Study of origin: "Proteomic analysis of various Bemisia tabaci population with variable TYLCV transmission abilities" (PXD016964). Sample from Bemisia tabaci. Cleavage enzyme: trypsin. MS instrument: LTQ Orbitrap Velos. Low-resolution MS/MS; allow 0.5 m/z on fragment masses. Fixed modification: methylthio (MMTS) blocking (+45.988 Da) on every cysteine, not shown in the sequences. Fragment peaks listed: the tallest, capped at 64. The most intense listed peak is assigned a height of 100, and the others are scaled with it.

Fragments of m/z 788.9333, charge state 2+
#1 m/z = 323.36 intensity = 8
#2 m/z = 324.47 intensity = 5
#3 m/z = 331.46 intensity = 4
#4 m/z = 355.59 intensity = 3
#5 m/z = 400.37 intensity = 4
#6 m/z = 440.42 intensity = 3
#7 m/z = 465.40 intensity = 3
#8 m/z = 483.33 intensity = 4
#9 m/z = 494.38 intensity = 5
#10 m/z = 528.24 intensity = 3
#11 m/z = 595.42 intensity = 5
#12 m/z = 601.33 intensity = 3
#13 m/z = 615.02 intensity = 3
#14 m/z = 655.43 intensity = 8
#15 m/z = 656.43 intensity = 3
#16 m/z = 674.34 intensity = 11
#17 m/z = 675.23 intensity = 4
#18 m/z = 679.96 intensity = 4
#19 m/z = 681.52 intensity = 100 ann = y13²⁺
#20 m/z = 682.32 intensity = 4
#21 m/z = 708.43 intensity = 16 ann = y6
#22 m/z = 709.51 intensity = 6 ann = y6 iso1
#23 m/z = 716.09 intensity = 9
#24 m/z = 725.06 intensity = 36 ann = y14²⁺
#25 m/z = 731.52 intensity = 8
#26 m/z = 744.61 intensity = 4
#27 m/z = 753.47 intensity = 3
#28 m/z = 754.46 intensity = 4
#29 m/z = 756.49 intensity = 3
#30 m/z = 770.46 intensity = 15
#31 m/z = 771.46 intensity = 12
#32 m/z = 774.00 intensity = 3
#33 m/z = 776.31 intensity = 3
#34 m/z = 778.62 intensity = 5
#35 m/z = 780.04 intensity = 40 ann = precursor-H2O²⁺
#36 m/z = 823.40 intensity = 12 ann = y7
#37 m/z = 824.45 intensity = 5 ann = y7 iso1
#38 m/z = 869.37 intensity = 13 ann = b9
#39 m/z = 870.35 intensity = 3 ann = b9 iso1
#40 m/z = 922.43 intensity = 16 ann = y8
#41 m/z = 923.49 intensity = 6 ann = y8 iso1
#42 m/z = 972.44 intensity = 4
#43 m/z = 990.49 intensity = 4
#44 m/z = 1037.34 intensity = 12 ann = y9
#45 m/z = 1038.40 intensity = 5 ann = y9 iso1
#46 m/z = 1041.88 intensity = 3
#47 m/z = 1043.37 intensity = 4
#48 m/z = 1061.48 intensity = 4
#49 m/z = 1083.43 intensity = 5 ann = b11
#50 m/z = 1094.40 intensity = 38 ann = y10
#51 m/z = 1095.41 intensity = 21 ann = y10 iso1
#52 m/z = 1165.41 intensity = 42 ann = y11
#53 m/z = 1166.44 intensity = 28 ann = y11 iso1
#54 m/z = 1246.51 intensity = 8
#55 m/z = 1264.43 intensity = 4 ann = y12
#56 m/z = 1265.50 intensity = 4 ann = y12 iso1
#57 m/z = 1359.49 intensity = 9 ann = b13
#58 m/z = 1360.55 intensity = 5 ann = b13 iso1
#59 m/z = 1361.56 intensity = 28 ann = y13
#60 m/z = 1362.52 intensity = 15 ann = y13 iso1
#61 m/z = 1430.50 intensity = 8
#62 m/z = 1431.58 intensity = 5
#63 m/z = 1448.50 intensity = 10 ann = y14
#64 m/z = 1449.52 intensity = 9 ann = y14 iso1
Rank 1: KSPVAGDVDLTYIAK
Match probability: 99%
Mods: none
Calculated monoisotopic mass: 1575.8508 Da
Precursor mass error: +0.8 ppm
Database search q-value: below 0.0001
Order taken from the database: L10-T11, Y12-I13, A14-K15